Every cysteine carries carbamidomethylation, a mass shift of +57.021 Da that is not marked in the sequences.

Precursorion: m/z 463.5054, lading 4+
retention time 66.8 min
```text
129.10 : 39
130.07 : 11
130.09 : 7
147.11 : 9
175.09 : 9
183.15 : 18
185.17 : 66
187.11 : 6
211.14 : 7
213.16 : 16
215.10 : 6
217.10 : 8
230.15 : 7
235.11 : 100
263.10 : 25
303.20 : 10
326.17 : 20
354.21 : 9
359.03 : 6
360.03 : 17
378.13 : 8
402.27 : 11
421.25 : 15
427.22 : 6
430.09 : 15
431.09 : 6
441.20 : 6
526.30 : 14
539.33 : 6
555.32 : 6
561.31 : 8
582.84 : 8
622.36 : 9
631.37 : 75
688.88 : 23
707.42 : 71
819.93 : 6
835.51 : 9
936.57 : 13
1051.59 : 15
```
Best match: LVDFDPLDTKPAHVGVK - 99%
Modified residues: none
Elemental formula: C85H135N21O25
Calculated monoisotopic mass: 1849.9938 Da
Matched intensity: 90%
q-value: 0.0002
Protein: Carbamoyl phosphate synthase large chain (carB, A0ABX6EE01)
Location: 910-926
Order not shown by the fragments: L1-V2, D3-F4, P11-A12, G15-V16
Ions assigned:
```text
129.10 : 39 y1-H2O
130.07 : 11 ?
130.09 : 7 y1-NH3
147.11 : 9 y1
175.09 : 9 ?
183.15 : 18 internal PL-CO
185.17 : 66 a2
187.11 : 6 internal VD-CO
211.14 : 7 internal PL
213.16 : 16 b2
215.10 : 6 internal VD
217.10 : 8 ?
230.15 : 7 internal TK
235.11 : 100 internal DF-CO
263.10 : 25 internal DF
303.20 : 10 y3
326.17 : 20 internal DPL
354.21 : 9 y7^2
359.03 : 6 ?
360.03 : 17 ?
378.13 : 8 internal DFD
402.27 : 11 y4
421.25 : 15 y12^3
427.22 : 6 internal PLDT
430.09 : 15 ?
431.09 : 6 ?
441.20 : 6 internal DPLD
526.30 : 14 y10^2
539.33 : 6 y5
555.32 : 6 internal PLDTK
561.31 : 8 internal PAHVGV
582.84 : 8 y11^2
622.36 : 9 y12-H2O^2
631.37 : 75 y12^2
688.88 : 23 y13^2
707.42 : 71 y7
819.93 : 6 y15^2
835.51 : 9 y8
936.57 : 13 y9
1051.59 : 15 y10
```

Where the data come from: The sample was prepared from Methylocystis hydrogenophila. The sample: strain: SC2; material: cells. Proteins were subjected to digestion with trypsin. Instrument | Q Exactive.